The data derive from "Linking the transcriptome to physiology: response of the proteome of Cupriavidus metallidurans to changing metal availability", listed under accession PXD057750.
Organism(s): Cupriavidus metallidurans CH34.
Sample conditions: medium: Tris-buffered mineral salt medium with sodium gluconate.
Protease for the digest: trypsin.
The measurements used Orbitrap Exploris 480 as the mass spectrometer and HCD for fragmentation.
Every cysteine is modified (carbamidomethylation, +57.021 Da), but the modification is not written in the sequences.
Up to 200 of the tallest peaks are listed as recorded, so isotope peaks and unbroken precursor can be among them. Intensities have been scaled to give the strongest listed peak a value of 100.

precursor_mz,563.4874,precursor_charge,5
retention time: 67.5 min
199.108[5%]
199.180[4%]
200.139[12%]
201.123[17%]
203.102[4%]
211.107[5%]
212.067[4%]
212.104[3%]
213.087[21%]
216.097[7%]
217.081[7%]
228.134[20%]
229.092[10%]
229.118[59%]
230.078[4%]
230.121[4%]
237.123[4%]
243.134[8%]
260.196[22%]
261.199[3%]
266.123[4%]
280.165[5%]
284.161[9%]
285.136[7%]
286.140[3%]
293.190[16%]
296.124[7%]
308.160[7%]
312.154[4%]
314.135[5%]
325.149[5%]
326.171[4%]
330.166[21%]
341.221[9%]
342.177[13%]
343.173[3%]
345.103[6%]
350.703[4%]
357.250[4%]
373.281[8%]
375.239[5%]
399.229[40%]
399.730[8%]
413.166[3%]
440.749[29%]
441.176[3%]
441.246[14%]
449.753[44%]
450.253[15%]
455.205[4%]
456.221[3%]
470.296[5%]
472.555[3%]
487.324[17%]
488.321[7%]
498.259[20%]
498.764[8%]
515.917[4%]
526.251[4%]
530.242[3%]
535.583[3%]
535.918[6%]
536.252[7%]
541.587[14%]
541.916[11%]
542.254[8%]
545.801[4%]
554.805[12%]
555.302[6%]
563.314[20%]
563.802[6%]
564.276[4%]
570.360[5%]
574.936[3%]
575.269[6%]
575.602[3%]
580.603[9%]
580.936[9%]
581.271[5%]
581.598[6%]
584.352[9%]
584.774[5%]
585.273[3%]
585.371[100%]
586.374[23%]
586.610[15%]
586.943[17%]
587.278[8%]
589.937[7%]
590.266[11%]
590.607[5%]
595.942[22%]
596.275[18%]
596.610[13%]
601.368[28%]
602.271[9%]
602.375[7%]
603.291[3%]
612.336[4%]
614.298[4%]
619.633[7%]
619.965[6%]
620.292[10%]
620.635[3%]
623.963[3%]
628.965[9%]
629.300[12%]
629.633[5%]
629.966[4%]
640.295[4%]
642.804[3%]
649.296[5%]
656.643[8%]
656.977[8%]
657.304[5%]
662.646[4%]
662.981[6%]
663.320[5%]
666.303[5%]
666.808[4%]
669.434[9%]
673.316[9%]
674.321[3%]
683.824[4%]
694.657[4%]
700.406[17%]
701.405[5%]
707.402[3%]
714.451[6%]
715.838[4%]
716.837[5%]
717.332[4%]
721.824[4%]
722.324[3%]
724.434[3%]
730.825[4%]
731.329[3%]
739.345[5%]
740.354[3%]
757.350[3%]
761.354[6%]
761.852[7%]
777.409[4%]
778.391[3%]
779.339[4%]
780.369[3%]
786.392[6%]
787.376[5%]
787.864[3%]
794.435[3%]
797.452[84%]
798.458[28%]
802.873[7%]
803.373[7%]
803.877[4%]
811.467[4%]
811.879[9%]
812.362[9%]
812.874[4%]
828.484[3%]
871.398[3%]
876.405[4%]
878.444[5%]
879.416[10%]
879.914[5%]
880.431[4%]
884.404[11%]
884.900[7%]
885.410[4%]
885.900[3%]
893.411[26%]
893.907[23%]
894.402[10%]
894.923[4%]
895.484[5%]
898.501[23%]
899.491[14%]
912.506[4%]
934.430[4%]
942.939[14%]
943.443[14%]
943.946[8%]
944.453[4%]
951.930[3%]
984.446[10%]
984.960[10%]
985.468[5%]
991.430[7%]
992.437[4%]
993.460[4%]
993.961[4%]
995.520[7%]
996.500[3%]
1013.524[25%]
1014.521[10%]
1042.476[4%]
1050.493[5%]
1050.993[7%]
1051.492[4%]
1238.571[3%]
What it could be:
#1 (pyro)-ETLEFHHDKHHQTYVTNLNNLIK 60%
Matched peaks: 260.196 (y2 +IK), 373.281 (y3 +L), 487.324 (y4 +N), 601.368 (y5 +N), 714.451 (y6 +L), 213.087 (b2 +(pyro)-ET), 326.171 (b3 +L), 739.345 (b6 +EFH), 876.405 (b7 +H), 991.430 (b8 +D), 761.354 (b12²⁺), 811.879 (b13²⁺ +T), 541.587 (b13³⁺), 893.411 (b14²⁺ +Y), 595.942 (b14³⁺), 942.939 (b15²⁺ +V), 628.965 (b15³⁺), 993.460 (b16²⁺ +T), 662.646 (b16³⁺), 1050.493 (b17²⁺ +N), 470.296 (y4-NH3), 811.467 (y7-NH3), 912.506 (y8-NH3), 308.160 (b3-H2O), 1238.571 (b10-H2O), 802.873 (b13-H2O²⁺), 884.404 (b14-H2O²⁺), 934.430 (b15-NH3²⁺), 984.960 (b16-NH3²⁺), 341.221 (internal NLI), 342.177 (internal NLN), 456.221 (internal NLNN), 261.199 (y2+i), 541.916 (b13³⁺+i), 542.254 (b13³⁺+2i), 596.275 (b14³⁺+i), 596.610 (b14³⁺+2i), 602.375 (y5+i), 629.300 (b15³⁺+i), 629.633 (b15³⁺+2i), 629.966 (b15³⁺+3i), 662.981 (b16³⁺+i), 663.320 (b16³⁺+2i), 740.354 (b6+i), 761.852 (b12²⁺+i), 803.373 (b13-H2O²⁺+i), 803.877 (b13-H2O²⁺+2i), 884.900 (b14-H2O²⁺+i), 893.907 (b14²⁺+i), 894.402 (b14²⁺+2i), 943.443 (b15²⁺+i), 943.946 (b15²⁺+2i), 944.453 (b15²⁺+3i), 985.468 (b16-NH3²⁺+i), 992.437 (b8+i), 993.961 (b16²⁺+i), 1050.993 (b17²⁺+i), 1051.492 (b17²⁺+2i)